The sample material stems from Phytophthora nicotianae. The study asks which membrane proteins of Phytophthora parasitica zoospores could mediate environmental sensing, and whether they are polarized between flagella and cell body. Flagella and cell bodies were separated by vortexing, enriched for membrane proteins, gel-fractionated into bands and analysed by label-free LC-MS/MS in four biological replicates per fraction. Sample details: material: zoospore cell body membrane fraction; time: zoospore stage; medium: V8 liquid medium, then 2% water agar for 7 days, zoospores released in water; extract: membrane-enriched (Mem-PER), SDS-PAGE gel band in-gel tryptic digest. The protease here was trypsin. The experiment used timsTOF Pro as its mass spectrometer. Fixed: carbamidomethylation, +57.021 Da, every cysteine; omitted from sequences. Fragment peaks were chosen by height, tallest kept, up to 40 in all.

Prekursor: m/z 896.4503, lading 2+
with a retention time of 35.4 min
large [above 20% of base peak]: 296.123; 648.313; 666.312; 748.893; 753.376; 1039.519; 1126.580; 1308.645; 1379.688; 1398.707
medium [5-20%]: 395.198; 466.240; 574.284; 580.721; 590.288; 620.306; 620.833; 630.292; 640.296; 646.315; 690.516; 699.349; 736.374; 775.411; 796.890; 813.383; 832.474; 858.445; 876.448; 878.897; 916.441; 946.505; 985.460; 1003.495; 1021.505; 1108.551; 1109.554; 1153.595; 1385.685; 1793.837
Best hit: VYGSGTTPLYLSSAVNY
Est. probability: 90%
Not ruled out: none
PTMs: none
Calculated monoisotopic mass: 1790.8727 Da
Error: +7.5 ppm
Bonds covered: 7 of 16
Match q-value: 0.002
From protein: Uncharacterized protein (AM587_10004340, A0A0W8CW84)
Measured neutral mass: 1790.886 Da
Order taken from the database: V1-S4, G5-T7, P8-L9, S12-A14, N16-Y17
Interpreted peaks:
m/z 296.12: y2
m/z 395.20: y3
m/z 640.30: y6
m/z 753.38: y7
m/z 916.44: y8
m/z 1126.58: y10
m/z 1385.69: y13
m/z 666.31: b7
m/z 876.45: b9
m/z 1039.52: b10
m/z 1108.55: y10-H2O
m/z 1109.55: y10-NH3
m/z 858.45: b9-H2O
m/z 1021.51: b10-H2O
m/z 1308.65: b13-H2O
m/z 1379.69: b14-H2O